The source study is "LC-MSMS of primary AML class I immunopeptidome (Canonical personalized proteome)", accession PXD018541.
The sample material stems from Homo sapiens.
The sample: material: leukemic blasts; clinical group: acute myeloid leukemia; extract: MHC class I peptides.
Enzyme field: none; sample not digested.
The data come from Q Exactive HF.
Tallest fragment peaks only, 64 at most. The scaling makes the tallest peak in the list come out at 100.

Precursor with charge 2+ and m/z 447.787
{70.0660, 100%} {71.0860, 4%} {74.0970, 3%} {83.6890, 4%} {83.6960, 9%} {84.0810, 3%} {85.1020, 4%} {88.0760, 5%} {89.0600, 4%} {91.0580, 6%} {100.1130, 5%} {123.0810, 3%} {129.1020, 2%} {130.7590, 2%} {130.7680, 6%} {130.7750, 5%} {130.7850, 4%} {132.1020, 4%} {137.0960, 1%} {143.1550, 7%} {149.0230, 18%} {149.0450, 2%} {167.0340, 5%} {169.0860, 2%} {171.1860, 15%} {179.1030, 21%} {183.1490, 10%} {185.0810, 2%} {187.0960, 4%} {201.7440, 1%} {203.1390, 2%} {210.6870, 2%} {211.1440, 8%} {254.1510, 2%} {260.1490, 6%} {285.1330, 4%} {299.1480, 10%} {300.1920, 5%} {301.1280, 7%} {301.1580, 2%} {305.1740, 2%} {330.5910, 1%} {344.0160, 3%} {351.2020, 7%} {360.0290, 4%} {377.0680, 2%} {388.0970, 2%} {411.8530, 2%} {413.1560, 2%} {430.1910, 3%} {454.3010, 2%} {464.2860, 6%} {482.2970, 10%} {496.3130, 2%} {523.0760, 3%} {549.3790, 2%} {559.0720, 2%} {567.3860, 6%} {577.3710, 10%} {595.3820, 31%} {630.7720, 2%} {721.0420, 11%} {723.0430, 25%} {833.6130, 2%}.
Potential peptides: {"ITIAVPPAL": "55%", "LPIGTLPLA": "20%", "VTVVVPPAL": "5%", "something else": "20%"}
Matched peaks, assuming the first:
132.1020 y1
203.1390 y2
300.1920 y3
496.3130 y5
595.3820 b6
577.3710 b6-H2O
567.3860 a6
70.0660 imm P